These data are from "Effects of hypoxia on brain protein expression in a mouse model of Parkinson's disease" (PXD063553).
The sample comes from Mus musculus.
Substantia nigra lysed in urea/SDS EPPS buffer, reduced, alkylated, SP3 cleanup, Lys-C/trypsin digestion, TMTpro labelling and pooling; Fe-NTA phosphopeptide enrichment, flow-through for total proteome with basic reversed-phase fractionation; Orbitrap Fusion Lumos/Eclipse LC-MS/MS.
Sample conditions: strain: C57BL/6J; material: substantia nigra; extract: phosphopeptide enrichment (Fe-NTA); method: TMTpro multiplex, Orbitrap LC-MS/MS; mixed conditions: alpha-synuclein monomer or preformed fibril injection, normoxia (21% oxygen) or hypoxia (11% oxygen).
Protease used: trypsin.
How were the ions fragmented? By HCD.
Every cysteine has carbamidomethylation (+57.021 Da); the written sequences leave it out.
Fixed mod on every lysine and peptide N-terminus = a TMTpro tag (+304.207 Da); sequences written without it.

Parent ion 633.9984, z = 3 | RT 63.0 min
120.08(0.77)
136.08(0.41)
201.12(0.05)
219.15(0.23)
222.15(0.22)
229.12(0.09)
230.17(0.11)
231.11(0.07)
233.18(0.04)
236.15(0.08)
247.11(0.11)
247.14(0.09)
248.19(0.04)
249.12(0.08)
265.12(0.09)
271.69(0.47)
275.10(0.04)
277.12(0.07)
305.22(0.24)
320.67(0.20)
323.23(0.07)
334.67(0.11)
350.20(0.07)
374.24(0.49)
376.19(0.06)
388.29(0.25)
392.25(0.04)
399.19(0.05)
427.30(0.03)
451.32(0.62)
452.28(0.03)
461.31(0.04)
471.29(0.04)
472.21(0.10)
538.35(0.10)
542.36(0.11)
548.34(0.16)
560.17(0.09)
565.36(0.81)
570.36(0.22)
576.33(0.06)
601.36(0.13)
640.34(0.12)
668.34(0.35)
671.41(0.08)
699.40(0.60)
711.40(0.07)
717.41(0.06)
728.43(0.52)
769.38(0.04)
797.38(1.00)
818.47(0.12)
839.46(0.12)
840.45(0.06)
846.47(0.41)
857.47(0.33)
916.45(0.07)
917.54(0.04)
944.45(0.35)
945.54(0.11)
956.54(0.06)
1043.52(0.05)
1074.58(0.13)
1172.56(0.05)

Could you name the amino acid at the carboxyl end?
The residue is lysine (K).

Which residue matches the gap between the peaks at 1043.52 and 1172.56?
Gap: 129.04 | Match: glutamate (E) | Residue mass: 129.04

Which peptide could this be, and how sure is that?
S[Phospho]PVEFVEYNK (prob. 0.99)

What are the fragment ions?
| m/z | ion |
|---|---|
| 797.38 | b4 |
| 565.36 | y2 |
| 120.08 | Imm-F |
| 451.32 | y1 |
| 699.40 | b4-98 |
| 728.43 | y3 |
| 846.47 | b5-98 |
| 136.08 | Imm-Y |
| 668.34 | b3 |
| 944.45 | b5 |
| 857.47 | y4 |
| 305.22 | cleaved tag |
| 219.15 | int. FV-28 |
| 570.36 | b3-98 |
| 548.34 | y2-17 |
| 1074.58 | b7-98 |
| 839.46 | y4-18 |
| 640.34 | a3 |
| 945.54 | b6-98 |
| 472.21 | b1 |
| 229.12 | int. VE |
| 247.14 | int. FV |
| 249.12 | int. EF-28 |
| 711.40 | y3-17 |
| 277.12 | int. EF |
| 916.45 | a5 |
| 840.45 | y4-17 |
| 956.54 | y5 |
| 376.19 | int. VEF |
| 1172.56 | b7 |
| 1043.52 | b6 |
| 201.12 | int. VE-28 |
| 769.38 | a4 |
| 471.29 | b2-98 |